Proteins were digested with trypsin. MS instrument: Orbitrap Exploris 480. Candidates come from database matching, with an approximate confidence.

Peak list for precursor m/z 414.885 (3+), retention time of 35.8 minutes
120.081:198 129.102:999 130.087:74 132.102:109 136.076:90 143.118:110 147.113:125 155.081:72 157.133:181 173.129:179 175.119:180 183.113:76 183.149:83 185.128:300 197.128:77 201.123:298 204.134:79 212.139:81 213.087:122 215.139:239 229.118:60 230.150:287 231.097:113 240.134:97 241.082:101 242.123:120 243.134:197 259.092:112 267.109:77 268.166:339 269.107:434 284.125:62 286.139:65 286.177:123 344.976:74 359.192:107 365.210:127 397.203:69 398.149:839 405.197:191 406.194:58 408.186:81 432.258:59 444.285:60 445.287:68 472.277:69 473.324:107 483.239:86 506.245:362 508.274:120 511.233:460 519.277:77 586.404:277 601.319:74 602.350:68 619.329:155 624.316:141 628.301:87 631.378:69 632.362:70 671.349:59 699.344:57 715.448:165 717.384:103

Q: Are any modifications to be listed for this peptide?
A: None to report.

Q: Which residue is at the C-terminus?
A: Glutamate, symbol E.

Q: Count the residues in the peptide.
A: 10 residues long.

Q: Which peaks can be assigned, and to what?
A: y_3 at 405.197 | y_4 at 506.245 | y_5 at 619.329 | b_2 at 269.107 | b_3 at 398.149 | b_4 at 511.233 | b_5 at 624.316 | y_2-H2O at 259.092 | y_5-H2O at 601.319 | a_4 at 483.239 | TKE internal at 359.192 | LTKE internal at 472.277

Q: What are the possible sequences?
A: MHEILLTKEE (99%)

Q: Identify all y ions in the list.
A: y3, y4 and y5.

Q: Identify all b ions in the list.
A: b2, b3, b4 and b5.

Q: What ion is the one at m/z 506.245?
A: At m/z 506.245: y_4, corresponding to the last 4 residues (TKEE), charge 1+.

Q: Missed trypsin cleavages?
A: Yes: after K8 (1 in all).